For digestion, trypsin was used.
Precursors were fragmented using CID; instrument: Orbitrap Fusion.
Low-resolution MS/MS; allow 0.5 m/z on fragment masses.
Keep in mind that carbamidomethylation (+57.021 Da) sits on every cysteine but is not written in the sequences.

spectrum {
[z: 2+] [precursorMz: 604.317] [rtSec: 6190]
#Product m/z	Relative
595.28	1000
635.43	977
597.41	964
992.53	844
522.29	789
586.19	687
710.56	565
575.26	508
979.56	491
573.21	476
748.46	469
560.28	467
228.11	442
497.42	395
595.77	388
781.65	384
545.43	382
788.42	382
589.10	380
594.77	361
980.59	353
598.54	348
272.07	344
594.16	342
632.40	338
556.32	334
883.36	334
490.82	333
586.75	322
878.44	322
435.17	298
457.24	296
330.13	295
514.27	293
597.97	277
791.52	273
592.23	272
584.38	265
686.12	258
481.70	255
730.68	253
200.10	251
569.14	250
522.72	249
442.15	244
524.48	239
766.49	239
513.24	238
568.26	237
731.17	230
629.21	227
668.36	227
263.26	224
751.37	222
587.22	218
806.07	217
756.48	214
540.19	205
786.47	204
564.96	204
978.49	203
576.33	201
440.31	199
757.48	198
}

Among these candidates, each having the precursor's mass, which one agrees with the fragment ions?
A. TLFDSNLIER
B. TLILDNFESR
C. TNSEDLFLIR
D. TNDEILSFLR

D
b and y ions matched: 3 for A, 3 for B, 1 for C and 7 for D.

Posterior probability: 99%
Peak annotations: y3 (435.17); b4-H2O (442.15); y4 (522.29); b5 (573.21); precursor-H2O²⁺ (595.28); y5 (635.43); b6-H2O (668.36); y6 (748.46); y8 (992.53)